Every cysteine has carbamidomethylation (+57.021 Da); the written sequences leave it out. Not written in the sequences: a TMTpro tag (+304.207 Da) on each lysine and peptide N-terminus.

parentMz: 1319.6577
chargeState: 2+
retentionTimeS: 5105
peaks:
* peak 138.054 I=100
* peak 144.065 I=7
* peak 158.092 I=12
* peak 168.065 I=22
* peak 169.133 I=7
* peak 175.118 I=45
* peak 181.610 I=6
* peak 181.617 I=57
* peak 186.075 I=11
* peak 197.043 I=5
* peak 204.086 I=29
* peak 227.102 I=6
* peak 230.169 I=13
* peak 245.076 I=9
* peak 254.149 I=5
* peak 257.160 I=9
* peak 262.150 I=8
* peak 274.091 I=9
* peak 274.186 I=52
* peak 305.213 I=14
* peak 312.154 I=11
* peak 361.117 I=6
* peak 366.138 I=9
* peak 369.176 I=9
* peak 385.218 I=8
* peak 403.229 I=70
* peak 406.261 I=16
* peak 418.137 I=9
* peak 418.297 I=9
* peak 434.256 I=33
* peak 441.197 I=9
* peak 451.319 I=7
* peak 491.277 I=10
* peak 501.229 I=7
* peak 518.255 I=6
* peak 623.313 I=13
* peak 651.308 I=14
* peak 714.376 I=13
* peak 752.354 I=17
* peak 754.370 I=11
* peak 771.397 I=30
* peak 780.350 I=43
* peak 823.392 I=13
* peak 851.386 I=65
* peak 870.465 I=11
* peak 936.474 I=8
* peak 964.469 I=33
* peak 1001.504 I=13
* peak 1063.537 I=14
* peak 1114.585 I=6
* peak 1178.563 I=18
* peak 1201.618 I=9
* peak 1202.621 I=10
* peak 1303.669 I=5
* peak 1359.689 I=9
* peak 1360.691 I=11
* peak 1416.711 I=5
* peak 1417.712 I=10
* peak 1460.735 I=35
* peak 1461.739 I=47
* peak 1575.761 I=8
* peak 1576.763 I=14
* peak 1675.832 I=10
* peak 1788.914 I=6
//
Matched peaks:
ion	m/z
y1	175.118
y2	274.186
y3	403.229
y4	518.255
y6	714.376
y7	771.397
y8	870.465
y9	1001.504
y10	1114.585
y11	1201.618
y13	1359.689
y14	1460.735
y15	1575.761
b1	434.256
b2	491.277
b3	651.308
b4	780.350
b5	851.386
b6	964.469
b7	1063.537
b8	1178.563
y1-NH3	158.092
y2-NH3	257.160
y3-H2O	385.218
y4-NH3	501.229
y7-NH3	754.370
a1	406.261
a3	623.313
a4	752.354
a5	823.392
a6	936.474
internal DE	245.076
internal VGP	254.149
internal PVD	312.154
internal CEA	361.117
internal GPVD	369.176
internal GCEA	418.137
internal PVDE	441.197
intact tag	305.213
y11 isotope	1202.621
y13 isotope	1360.691
y14 isotope	1461.739
Proposed peptide: EGCEAIVDTGTSLMVGPVDEVR, probability 99%
Elemental formula: C104[13C]7H185N27[15N]2O40S2; Precursor error: +2.2 ppm; Intensity explained: 69%; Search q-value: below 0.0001; Protein: Cathepsin D (CTSD, P07339); Observed mass: 2637.301 Da; Order taken from the database: G10-T11, P17-V18

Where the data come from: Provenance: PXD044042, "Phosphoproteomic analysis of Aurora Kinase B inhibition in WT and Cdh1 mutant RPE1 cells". Sample organism: Homo sapiens. Sample details: strain: RPE1; material: cells; tmt mix: wild type and Cdh1 mutant, barasertib and untreated. Digested with trypsin. Instrument used: Orbitrap Eclipse. Fragmentation used: HCD.